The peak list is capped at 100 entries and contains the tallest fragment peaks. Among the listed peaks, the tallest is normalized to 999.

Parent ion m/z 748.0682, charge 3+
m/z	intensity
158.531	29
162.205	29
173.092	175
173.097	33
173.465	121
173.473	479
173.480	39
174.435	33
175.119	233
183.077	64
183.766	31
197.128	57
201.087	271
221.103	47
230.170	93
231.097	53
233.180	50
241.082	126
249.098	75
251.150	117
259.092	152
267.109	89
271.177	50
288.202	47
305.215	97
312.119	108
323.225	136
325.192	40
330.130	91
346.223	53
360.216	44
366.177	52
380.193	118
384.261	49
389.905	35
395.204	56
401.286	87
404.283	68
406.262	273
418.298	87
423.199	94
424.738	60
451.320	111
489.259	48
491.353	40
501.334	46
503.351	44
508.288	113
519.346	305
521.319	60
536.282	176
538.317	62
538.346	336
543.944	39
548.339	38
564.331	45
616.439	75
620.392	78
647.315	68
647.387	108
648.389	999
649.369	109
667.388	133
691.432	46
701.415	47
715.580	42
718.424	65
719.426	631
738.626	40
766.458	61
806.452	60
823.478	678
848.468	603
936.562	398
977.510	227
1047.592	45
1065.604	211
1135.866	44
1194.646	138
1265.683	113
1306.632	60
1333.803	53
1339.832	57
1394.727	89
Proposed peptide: [iTRAQ8plex]-TIEAEEAEEIGVEHLLR
Chance of being right: 99%
Error: +1.4 ppm; Intensity explained: 73%; Backbone bonds with an ion: 16 of 16; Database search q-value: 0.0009; Protein: 26S proteasome regulatory subunit RPN8 (RPN8, Q08723); Protein positions: 160-176; Species: Saccharomyces cerevisiae; Neutral mass: 2241.183 Da; Stretches of unproven order: none
Matched peaks: EA-CO internal = 173.092 | y1 = 175.119 | EA-H2O internal = 183.077 | EA internal = 201.087 | EE-CO internal = 231.097 | EE-H2O internal = 241.082 | EH-H2O internal = 249.098 | HL internal = 251.150 | EE internal = 259.092 | EH internal = 267.109 | y2-NH3 = 271.177 | y2 = 288.202 | cleaved tag = 305.215 | EAE-H2O internal = 312.119 | y5-H2O^2+ = 325.192 | EAE internal = 330.130 | VEH internal = 366.177 | EHL internal = 380.193 | y3-NH3 = 384.261 | y3 = 401.286 | b1 = 406.262 | GVEH internal = 423.199 | a2 = 491.353 | b2-H2O = 501.334 | b2 = 519.346 | y4-NH3 = 521.319 | y4 = 538.346 | a3 = 620.392 | b3 = 648.389 | y5 = 667.388 | a4 = 691.432 | b4-H2O = 701.415 | b4 = 719.426 | y6 = 766.458 | y7-NH3 = 806.452 | y7 = 823.478 | b5 = 848.468 | y8 = 936.562 | b6 = 977.510 | y9-H2O = 1047.592 | y9 = 1065.604 | y10 = 1194.646 | y11 = 1265.683 | b9 = 1306.632 | y12 = 1394.727

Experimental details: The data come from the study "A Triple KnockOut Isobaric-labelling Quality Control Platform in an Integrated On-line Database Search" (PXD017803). The biological material was derived from Saccharomyces cerevisiae. Protein digestion was performed with trypsin. The data were collected using HCD fragmentation.